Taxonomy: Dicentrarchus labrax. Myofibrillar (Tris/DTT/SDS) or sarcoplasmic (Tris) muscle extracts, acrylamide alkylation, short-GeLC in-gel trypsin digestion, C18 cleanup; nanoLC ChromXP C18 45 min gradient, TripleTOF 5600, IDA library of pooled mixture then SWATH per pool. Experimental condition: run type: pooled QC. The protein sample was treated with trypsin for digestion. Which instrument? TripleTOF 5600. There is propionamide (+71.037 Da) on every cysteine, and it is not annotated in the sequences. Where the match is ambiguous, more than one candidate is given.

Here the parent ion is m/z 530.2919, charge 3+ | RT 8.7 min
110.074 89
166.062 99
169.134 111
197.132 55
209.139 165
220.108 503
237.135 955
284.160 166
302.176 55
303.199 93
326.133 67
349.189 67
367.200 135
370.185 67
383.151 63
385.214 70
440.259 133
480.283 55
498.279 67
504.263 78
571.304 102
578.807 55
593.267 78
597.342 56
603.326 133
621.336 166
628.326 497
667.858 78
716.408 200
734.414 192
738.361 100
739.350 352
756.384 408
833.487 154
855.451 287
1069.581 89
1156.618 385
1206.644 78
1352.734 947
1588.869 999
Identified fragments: 303.199 y3, 440.259 y4, 571.304 y5, 628.326 y6, 756.384 y7, 855.451 y8, 1069.581 y10, 1156.618 y11, 578.807 y11^2, 1352.734 y13, 237.135 b2, 621.336 b6, 734.414 b7, 833.487 b8, 739.350 y7-NH3, 370.185 y7-NH3^2, 667.858 y13-H2O^2, 603.326 b6-H2O, 716.408 b7-H2O, 209.139 a2, 1588.869 p, 284.160 internal-PVS, 383.151 internal-GMHG, 110.074 immonium H
Best hit: VHPVSTLVQGMHGVK (prob. 99%)
Modifications: none
Theoretical neutral mass: 1587.8555 Da
Matched intensity: 80%
Source protein: L-lactate dehydrogenase (ldha, A0A8C4EFY2)
Species: Dicentrarchus labrax
Order taken from the database: V1-H2, P3-V4, G13-K15